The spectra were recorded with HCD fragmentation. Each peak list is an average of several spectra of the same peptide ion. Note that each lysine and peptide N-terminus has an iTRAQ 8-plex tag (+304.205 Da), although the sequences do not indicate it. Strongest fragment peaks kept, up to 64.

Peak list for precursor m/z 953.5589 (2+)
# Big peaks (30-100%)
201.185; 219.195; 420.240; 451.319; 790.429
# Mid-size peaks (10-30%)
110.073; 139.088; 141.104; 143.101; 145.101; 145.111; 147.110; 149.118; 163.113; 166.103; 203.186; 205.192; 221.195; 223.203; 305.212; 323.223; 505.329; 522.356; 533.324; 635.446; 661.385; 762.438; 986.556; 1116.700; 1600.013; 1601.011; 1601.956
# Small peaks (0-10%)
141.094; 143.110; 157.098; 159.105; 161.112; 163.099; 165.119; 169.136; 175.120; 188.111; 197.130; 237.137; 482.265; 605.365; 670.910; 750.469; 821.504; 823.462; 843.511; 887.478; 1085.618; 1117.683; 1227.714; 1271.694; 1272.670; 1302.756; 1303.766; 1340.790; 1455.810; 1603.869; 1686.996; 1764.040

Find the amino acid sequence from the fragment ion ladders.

The precursor ion (m/z 953.5589, charge 2+) has a neutral mass of 1905.103 Da.

Series: y; read from: C-terminus; start: water plus a proton (19.018):
y1 451.319: +432.301 = K(+304.21)
y2 522.356: +71.037 = A
y3 635.446: +113.090 = L/I
y4 750.469: +115.023 = D
y5 821.504: +71.035 = A
y? 1116.700: +295.196 = a gap, left open
y? 1302.756: +186.056 = a gap that could be A + D, or E + G
From: last y ion; to: whole peptide (MH+); difference: 603.35 = a gap that could be L/I + W, after taking off the terminal +304.21

b series, read from the N-terminus, beginning at a proton (1.007):
b1 420.240: +419.233 = D with the terminal +304.21
b2 533.324: +113.084 = L/I
b? 661.385: +128.061 = a gap that could be Q, or A + G
b? 790.429: +129.044 = E
b? 887.478: +97.049 = P
b? 986.556: +99.078 = V
b? 1085.618: +99.062 = V
b? 1271.694: +186.076 = a gap that could be W, or A + D, or E + G
b? 1455.810: +184.116 = a gap that could be A + L/I
Last b ion to MH+ minus water: 432.29 = K(+304.21)

b 533.324 plus y 1302.756 differs from the neutral mass plus two protons by 71.04 = A
b 661.385 plus y 1302.756 differs from the neutral mass plus two protons by 57.02 = G

Spectrum assigned to DIAGEPVVADLAK (calc. 1905.103 Da). The masses do not tell L from I, so that choice is not read from the ladders.

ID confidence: high, 99%
Peak labels: 305.212 is whole tag, 420.240 is b1, 451.319 is y1, 482.265 is int PVVAD, 505.329 is a2, 522.356 is y2, 533.324 is b2, 635.446 is y3, 661.385 is b4, 750.469 is y4, 762.438 is a5, 790.429 is b5, 821.504 is y5, 887.478 is b6, 986.556 is b7, 1085.618 is b8, 1116.700 is y8, 1227.714 is y9-H2O, 1271.694 is b10, 1302.756 is y10, 1303.766 is y10 13C, 1455.810 is b12